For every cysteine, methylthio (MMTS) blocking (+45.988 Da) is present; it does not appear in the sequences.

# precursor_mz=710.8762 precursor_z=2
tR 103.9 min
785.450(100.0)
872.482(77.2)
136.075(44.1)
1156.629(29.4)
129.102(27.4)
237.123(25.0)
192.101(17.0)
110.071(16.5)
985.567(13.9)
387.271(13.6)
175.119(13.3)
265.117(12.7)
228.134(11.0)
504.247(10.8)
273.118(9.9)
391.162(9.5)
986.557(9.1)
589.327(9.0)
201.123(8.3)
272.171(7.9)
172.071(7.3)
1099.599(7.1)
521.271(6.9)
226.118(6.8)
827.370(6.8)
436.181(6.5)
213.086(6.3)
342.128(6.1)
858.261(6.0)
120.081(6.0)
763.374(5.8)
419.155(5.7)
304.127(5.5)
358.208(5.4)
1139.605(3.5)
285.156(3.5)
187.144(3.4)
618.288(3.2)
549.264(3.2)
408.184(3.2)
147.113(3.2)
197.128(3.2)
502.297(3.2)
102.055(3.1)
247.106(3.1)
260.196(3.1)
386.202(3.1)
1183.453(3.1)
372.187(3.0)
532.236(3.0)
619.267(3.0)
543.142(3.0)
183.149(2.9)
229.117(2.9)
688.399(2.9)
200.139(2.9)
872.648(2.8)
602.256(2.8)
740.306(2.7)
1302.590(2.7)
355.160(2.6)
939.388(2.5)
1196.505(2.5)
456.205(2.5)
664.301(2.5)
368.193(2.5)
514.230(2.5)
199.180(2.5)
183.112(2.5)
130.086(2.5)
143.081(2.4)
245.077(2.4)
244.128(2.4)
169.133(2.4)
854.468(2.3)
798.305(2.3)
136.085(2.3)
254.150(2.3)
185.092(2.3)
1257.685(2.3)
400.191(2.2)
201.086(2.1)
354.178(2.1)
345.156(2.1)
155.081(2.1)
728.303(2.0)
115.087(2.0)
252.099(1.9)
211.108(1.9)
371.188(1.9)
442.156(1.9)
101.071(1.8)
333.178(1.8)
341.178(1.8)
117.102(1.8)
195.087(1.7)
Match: YTGNLSPVSDIVR (confident)
Formula: C62H101N17O21 | Mass error: +1.4 ppm | Matched intensity: 65% | Backbone bonds with an ion: 11 of 12 | Taxon: Saccharomyces cerevisiae
Marked peaks: Imm-Y at 136.075, PV-CO internal at 169.133, GN internal at 172.071, y1 at 175.119, LS-H2O internal at 183.112, SP internal at 185.092, PV internal at 197.128, NL-CO internal at 200.139, LS internal at 201.123, NL internal at 228.134, DI internal at 229.117, a2 at 237.123, b2-H2O at 247.106, b2 at 265.117, TGN internal at 273.118, GNL internal at 285.156, b3-H2O at 304.127, GNLS internal at 372.187, TGNL internal at 386.202, y3 at 387.271, a4 at 408.184, b4-NH3 at 419.155, b4 at 436.181, y4 at 502.297, a5 at 521.271, b5-NH3 at 532.236, b5 at 549.264, y5 at 589.327, b6-H2O at 618.288, b6-NH3 at 619.267, y6 at 688.399, y7 at 785.450, y8-H2O at 854.468, y8 at 872.482, y9 at 985.567, y10 at 1099.599, y11-NH3 at 1139.605, y11 at 1156.629, y12 at 1257.685

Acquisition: Species of origin: Saccharomyces cerevisiae. Sample details: material: whole cell lysate, affinity pulldown eluate; medium: YPD; time: mid-exponential phase. Proteolytic enzyme: trypsin. Spectra from Q Exactive.